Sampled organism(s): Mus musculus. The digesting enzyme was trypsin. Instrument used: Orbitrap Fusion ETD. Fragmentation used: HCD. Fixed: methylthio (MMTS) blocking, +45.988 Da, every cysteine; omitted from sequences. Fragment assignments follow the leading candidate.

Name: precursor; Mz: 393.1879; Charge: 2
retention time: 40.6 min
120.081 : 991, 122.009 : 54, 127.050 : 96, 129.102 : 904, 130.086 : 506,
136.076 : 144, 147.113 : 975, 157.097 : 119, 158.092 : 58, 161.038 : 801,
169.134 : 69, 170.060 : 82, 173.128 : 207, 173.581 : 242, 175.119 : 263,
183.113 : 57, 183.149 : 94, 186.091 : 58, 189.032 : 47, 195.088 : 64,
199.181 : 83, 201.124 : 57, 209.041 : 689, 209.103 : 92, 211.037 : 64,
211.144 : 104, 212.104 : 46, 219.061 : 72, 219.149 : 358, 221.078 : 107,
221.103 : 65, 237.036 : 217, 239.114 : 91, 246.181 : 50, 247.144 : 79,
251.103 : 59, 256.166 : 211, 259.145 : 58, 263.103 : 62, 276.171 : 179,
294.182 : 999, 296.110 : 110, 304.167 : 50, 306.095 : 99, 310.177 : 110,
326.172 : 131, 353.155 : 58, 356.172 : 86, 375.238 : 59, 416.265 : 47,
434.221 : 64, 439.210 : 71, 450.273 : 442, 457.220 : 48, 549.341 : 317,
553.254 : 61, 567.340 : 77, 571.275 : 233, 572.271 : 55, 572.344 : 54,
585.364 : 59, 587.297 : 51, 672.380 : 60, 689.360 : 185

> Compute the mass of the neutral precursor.
Evaluating 2 × (m/z − 1.00728) gives 784.361 Da.

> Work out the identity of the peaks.
| m/z | ion |
|---|---|
| 147.113 | y1 |
| 294.182 | y2 |
| 450.273 | y4 |
| 549.341 | y5 |
| 237.036 | b2 |
| 129.102 | y1-H2O |
| 130.086 | y1-NH3 |
| 276.171 | y2-H2O |
| 375.238 | y3-H2O |
| 209.041 | a2 |
| 157.097 | internal-VG |
| 219.149 | internal-VF-CO |
| 247.144 | internal-VF |
| 256.166 | internal-VGV |
| 304.167 | internal-GVF |
| 306.095 | internal-CVG |
| 120.081 | Imm-F |

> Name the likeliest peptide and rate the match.
SCVGVFK
Assignment confidence: 90%